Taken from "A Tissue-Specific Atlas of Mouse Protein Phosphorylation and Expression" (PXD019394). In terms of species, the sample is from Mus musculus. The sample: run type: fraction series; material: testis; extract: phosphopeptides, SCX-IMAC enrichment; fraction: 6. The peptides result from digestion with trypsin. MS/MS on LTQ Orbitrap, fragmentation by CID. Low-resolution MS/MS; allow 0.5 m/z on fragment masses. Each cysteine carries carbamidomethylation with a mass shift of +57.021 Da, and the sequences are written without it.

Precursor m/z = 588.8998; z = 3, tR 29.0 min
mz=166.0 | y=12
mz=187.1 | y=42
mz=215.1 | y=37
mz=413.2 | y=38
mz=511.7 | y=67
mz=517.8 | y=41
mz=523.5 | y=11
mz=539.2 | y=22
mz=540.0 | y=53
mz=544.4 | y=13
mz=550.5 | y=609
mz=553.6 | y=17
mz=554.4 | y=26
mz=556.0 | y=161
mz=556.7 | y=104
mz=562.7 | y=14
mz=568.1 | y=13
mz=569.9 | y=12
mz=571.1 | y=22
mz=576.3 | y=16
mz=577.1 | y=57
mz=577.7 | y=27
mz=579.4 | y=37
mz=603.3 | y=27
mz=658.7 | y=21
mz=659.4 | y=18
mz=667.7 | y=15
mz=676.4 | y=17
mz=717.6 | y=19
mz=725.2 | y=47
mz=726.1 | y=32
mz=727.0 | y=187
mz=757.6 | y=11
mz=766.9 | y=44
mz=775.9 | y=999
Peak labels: 187.1 a2, 215.1 b2, 517.8 y12^3+, 556.7 precursor-H3PO4^3+, 603.3 y9^2+, 658.7 y10-H2O^2+, 725.2 y11^2+, 727.0 y12-H3PO4^2+, 766.9 y12-H2O^2+, 775.9 y12^2+
Top hit: TLTDEVNS[+79.9663]PDS[+79.9663]DRR (0.99)
Chemical formula: C63H107N21O34P2
Precursor mass error: +0.6 ppm
Explained intensity: 54%
Backbone bonds with an ion: 3 of 13
Source protein: SWI/SNF complex subunit SMARCC2 (Smarcc2, Q6PDG5)
Location: 276-289
Observed mass: 1763.678 Da